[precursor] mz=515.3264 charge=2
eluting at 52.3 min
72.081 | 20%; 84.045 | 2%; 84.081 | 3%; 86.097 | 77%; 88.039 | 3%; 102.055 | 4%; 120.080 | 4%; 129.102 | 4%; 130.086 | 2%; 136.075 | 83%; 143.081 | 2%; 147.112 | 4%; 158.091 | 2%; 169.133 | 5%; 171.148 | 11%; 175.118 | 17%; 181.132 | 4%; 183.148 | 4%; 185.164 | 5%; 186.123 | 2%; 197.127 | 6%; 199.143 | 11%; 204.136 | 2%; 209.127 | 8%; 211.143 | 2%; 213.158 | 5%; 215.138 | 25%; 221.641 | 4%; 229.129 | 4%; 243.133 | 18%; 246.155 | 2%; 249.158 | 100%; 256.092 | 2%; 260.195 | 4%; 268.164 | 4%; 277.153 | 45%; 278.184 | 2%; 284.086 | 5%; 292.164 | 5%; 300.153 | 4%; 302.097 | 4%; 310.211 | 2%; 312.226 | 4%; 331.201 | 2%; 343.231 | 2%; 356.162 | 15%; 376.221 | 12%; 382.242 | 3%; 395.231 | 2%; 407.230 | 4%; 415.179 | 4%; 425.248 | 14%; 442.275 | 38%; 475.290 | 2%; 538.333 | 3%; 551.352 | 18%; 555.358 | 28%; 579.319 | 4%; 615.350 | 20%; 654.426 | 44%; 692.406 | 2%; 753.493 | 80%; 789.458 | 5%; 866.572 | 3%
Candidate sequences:
* YIVVLPVAR (99%)
Molecular formula: C50H84N12O11
Calculated monoisotopic mass: 1028.6383 Da
Explained intensity: 77%
Bond coverage: 7 of 8
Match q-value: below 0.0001
Protein: Uncharacterized protein (PTTT1_LOCUS5717, A0A8J9SW73)
Location: 51-59
Taxon: Phaeodactylum tricornutum
Residues whose order the peaks leave open: P6-V7
Assignments: Imm-V = 72.08; Imm-L/I = 86.10; Imm-Y = 136.08; y1-NH3 = 158.09; int. PV-CO = 169.13; int. VV-CO = 171.15; y1 = 175.12; int. LP-CO = 183.15; int. IV-CO = 185.16; int. PV = 197.13; int. VV = 199.14; int. LP = 211.14; int. IV = 213.16; y4++ = 221.64; y2-NH3 = 229.13; y2 = 246.16; a2 = 249.16; int. PVA = 268.16; b2 = 277.15; y5++ = 278.18; int. VLP = 310.21; int. IVV = 312.23; b3 = 376.22; y4-NH3 = 425.25; y4 = 442.28; b4 = 475.29; y5-NH3 = 538.33; y5 = 555.36; y6 = 654.43; y7 = 753.49; y8 = 866.57

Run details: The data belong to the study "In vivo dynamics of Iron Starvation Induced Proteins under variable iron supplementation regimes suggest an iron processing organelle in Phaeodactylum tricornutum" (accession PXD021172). Sample from Phaeodactylum tricornutum. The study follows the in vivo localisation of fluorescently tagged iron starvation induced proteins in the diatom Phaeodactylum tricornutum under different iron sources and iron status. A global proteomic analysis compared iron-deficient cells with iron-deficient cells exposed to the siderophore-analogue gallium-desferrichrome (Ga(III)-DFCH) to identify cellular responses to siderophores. Experimental condition: material: cells. Digestion enzyme: trypsin. Instrument | Q Exactive Plus.